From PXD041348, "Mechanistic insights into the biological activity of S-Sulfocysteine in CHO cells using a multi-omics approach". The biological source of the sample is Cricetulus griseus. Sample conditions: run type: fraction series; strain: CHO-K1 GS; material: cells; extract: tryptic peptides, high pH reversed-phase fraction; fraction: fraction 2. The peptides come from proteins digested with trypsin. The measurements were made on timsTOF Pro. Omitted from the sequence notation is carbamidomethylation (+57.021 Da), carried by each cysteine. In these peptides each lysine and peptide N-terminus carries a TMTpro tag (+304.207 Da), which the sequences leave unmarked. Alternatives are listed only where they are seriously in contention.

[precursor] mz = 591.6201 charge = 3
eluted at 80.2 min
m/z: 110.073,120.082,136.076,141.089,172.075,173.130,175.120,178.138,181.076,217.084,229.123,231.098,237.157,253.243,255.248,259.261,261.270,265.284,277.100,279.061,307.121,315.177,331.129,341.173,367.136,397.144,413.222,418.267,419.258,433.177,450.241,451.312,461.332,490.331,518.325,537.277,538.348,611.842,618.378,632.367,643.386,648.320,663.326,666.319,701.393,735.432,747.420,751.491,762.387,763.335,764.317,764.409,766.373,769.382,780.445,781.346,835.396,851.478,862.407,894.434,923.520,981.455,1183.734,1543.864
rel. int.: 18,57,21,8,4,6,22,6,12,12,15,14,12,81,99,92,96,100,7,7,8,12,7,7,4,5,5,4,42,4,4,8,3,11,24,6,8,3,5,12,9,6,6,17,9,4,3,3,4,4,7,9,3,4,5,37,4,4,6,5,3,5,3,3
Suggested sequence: NVNCSIDESFQR
Confidence: high, 99%
Formula: C67[13C]7H118N20[15N]2O26S; Monoisotopic mass: 1771.8484 Da; Matched intensity: 25%; Bonds covered: 10 of 11; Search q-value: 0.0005; Neutral mass: 1771.838 Da
Identified fragments:
mz,ion
120.082,imm F
175.120,y1
419.258,b1
450.241,y3
490.331,a2
518.325,b2
537.277,y4
632.367,b3
666.319,y5
763.335,y6-H2O
764.317,y6-NH3
781.346,y6
862.407,b5-NH3
894.434,y7
981.455,y8